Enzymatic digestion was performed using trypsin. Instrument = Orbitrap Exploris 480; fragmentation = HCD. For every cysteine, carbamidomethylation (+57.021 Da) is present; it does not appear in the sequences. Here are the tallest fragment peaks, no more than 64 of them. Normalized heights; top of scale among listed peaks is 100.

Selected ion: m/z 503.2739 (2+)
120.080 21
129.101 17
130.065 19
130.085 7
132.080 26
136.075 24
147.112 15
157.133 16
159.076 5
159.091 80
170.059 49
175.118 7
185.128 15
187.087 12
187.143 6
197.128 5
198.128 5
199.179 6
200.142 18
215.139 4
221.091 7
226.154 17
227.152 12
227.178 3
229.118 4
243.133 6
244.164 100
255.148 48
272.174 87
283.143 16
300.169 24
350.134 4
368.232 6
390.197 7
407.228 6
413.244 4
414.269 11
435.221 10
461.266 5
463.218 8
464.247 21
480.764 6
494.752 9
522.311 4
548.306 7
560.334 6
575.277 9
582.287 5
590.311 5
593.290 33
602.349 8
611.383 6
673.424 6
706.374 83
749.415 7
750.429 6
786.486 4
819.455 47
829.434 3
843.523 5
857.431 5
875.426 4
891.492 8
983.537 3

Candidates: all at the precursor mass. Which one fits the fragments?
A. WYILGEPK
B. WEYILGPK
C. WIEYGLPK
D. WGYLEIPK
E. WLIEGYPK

E - WLIEGYPK.

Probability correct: 99%
Peak labels: 147.11 y1 | 244.16 y2 | 407.23 y3 | 464.25 y4 | 593.29 y5 | 706.37 y6 | 819.46 y7 | 300.17 b2 | 129.10 y1-H2O | 130.09 y1-NH3 | 226.15 y2-H2O | 390.20 y3-NH3 | 575.28 y5-H2O | 272.17 a2 | 215.14 internal IE-CO | 221.09 internal GY | 243.13 internal IE | 350.13 internal EGY | 463.22 internal IEGY | 136.08 imm(Y) | 159.09 imm(W)